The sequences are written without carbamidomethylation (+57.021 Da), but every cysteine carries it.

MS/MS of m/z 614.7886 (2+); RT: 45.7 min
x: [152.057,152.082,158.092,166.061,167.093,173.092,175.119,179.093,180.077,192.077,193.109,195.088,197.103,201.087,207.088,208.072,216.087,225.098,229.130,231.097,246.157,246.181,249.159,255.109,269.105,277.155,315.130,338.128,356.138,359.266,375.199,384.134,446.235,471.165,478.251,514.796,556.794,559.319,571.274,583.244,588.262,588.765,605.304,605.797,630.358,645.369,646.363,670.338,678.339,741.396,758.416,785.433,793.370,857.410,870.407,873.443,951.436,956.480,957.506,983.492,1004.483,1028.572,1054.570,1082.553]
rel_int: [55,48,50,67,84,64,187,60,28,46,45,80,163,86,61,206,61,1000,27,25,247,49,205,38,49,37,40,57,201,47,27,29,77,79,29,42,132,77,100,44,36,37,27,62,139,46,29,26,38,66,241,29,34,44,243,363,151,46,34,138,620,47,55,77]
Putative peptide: SHMDQALAEAR, probability 0.99
PTMs: none | Elemental formula: C49H81N17O18S | Theoretical neutral mass: 1227.5666 Da | Mass error: -3.2 ppm | Bond coverage: 10 of 10 | Source protein: tRNA-specific adenosine deaminase (tadA, Q5LP67) | Protein positions: 5-15 | Neutral mass: 1227.563 Da | Residues the ladder does not order: none
Ion assignments:
| m/z | ion |
|---|---|
| 175.119 | y1+ |
| 246.157 | y2+ |
| 375.199 | y3+ |
| 446.235 | y4+ |
| 559.319 | y5+ |
| 630.358 | y6+ |
| 758.416 | y7+ |
| 873.443 | y8+ |
| 1004.483 | y9+ |
| 571.274 | y10++ |
| 225.098 | b2+ |
| 356.138 | b3+ |
| 471.165 | b4+ |
| 158.092 | y1-NH3+ |
| 229.130 | y2-NH3+ |
| 741.396 | y7-NH3+ |
| 207.088 | b2-H2O+ |
| 338.128 | b3-H2O+ |
| 197.103 | a2+ |
| 173.092 | int. AE-CO |
| 201.087 | int. AE |
| 269.105 | int. HM |
| 315.130 | int. DQA |
| 384.134 | int. HMD |

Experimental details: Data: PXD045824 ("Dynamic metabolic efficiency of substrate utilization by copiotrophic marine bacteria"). Species in the dataset: Alteromonas macleodii and Ruegeria pomeroyi DSS-3. Conditions of this sample: strain: DSS-3; material: cells; medium: glucose + acetate. The digestion used trypsin. Spectra were acquired on Orbitrap Fusion.